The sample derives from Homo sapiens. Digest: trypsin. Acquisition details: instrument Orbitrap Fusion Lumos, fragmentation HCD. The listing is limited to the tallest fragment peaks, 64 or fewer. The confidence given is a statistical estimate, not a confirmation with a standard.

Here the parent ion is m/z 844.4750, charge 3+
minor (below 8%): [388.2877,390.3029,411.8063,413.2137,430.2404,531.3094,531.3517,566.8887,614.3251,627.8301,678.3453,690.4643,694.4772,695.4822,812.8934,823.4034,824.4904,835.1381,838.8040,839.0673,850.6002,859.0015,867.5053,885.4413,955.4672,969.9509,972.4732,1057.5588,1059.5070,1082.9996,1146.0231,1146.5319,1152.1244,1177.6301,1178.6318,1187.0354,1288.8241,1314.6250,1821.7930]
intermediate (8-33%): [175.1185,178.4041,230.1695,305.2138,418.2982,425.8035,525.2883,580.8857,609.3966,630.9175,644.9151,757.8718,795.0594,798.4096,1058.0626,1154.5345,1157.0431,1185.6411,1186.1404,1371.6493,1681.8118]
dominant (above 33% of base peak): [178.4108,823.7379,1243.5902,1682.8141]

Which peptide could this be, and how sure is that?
{"[TMTpro]-LK[TMTpro]PGGVGAPSSSSPSPSPSAR": 0.99}

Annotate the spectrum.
{"y1": 175.1185, "whole tag": 305.2138, "a1": 390.3029, "y4-NH3": 413.2137, "b1": 418.2982, "b2++": 425.8035, "y4": 430.2404, "b5++": 531.3517, "b6++": 580.8857, "b7++": 609.3966, "y6": 614.3251, "b8++": 644.9151, "y8": 798.4096, "precursor-NH3+++": 838.8040, "b2": 850.6002, "b13++": 867.5053, "y9": 885.4413, "y10": 972.4732, "y20++": 1057.5588, "y11": 1059.5070, "y12": 1146.5319, "y13": 1243.5902, "b8": 1288.8241, "y14": 1314.6250, "y15": 1371.6493, "y19": 1681.8118, "y19 iso1": 1682.8141}